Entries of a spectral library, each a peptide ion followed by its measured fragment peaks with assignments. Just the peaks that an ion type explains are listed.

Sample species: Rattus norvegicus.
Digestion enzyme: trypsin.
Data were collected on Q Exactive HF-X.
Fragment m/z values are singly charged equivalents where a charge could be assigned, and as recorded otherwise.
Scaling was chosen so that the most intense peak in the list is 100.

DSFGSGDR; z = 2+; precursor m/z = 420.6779
120.081; 100.0% (imm(F)) | 175.120; 20.4% (y1) | 203.067; 14.6% (b2) | 434.204; 13.2% (y4) | 491.221; 98.7% (y5) | 638.294; 45.7% (y6)
Estimated probability: 0.98